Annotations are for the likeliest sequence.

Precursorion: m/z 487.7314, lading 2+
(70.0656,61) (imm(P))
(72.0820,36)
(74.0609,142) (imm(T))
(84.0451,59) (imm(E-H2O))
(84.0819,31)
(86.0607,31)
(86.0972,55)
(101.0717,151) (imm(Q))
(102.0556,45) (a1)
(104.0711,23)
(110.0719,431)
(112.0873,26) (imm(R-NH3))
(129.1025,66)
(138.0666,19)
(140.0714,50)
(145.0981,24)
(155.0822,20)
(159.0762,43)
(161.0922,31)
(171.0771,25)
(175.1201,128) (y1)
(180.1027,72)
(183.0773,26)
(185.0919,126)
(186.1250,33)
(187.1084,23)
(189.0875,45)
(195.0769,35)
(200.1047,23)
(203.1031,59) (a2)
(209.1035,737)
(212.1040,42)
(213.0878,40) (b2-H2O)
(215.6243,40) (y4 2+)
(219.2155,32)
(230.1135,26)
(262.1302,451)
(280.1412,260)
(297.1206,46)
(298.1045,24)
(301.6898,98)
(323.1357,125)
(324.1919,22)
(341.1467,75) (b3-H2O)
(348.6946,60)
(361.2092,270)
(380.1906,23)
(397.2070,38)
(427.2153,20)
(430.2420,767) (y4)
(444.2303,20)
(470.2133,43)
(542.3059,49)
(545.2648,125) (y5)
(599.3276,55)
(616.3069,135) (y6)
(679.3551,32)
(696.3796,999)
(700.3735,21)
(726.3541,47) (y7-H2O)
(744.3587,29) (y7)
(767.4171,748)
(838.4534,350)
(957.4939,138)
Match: ETQADPTGR - very strong
Mods: none | Formula: C38H63N13O17 | Precursor mass error: +1.8 ppm | Matched intensity: 24% | Precursor neutral mass: 973.448 Da

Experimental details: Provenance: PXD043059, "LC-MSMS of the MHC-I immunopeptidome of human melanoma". Derived from Homo sapiens. Digestion protocol: none (no protease). Measured on orbitrap.